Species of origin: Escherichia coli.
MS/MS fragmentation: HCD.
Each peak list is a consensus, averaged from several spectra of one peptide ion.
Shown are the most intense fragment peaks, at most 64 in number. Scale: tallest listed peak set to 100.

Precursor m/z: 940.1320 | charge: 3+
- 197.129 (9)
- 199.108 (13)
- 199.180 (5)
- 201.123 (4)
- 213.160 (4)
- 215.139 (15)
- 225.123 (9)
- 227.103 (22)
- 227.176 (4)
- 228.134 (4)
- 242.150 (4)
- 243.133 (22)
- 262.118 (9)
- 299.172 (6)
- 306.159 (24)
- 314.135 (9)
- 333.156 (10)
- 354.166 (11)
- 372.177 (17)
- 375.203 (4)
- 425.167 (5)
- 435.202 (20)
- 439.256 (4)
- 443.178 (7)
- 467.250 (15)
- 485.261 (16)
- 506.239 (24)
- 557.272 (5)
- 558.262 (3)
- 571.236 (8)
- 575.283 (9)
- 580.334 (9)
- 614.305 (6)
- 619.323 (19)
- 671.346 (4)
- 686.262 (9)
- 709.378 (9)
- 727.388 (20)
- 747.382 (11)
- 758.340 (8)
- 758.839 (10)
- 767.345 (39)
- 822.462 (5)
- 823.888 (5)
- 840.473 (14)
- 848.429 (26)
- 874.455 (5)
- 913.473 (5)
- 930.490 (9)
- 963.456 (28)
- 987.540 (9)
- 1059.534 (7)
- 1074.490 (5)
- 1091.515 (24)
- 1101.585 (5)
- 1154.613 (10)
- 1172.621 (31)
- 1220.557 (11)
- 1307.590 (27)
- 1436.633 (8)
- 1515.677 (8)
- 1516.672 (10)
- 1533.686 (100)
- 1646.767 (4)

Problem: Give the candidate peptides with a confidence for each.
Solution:
1) ELELLELFNALPESEQDTQLAEMR (secure, 99%)

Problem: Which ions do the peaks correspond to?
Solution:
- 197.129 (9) [?]
- 199.108 (13) [PE-CO internal]
- 199.180 (5) [LL-CO internal]
- 201.123 (4) [?]
- 213.160 (4) [?]
- 215.139 (15) [a2]
- 225.123 (9) [b2-H2O]
- 227.103 (22) [PE internal]
- 227.176 (4) [LL internal]
- 228.134 (4) [?]
- 242.150 (4) [QL internal]
- 243.133 (22) [b2]
- 262.118 (9) [FN internal]
- 299.172 (6) [NAL internal]
- 306.159 (24) [y2]
- 314.135 (9) [PES internal]
- 333.156 (10) [FNA internal]
- 354.166 (11) [b3-H2O]
- 372.177 (17) [b3]
- 375.203 (4) [LFN internal]
- 425.167 (5) [?]
- 435.202 (20) [y3]
- 439.256 (4) [?]
- 443.178 (7) [PESE internal]
- 467.250 (15) [b4-H2O]
- 485.261 (16) [b4]
- 506.239 (24) [y4]
- 557.272 (5) [?]
- 558.262 (3) [?]
- 571.236 (8) [PESEQ internal]
- 575.283 (9) [?]
- 580.334 (9) [b5-H2O]
- 614.305 (6) [?]
- 619.323 (19) [y5]
- 671.346 (4) [?]
- 686.262 (9) [PESEQD internal]
- 709.378 (9) [b6-H2O]
- 727.388 (20) [b6]
- 747.382 (11) [y6]
- 758.340 (8) [y13-H2O 2+]
- 758.839 (10) [y13-NH3 2+]
- 767.345 (39) [y13 2+]
- 822.462 (5) [b7-H2O]
- 823.888 (5) [y14 2+]
- 840.473 (14) [b7]
- 848.429 (26) [y7]
- 874.455 (5) [?]
- 913.473 (5) [?]
- 930.490 (9) [?]
- 963.456 (28) [y8]
- 987.540 (9) [b8]
- 1059.534 (7) [?]
- 1074.490 (5) [y9-NH3]
- 1091.515 (24) [y9]
- 1101.585 (5) [b9]
- 1154.613 (10) [b10-H2O]
- 1172.621 (31) [b10]
- 1220.557 (11) [y10]
- 1307.590 (27) [y11]
- 1436.633 (8) [y12]
- 1515.677 (8) [y13-H2O]
- 1516.672 (10) [y13-NH3]
- 1533.686 (100) [y13]
- 1646.767 (4) [y14]

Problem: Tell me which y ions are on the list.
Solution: y2, y3, y4, y5, y6, y7, y8, y9, y10, y11, y12, y13 and y14.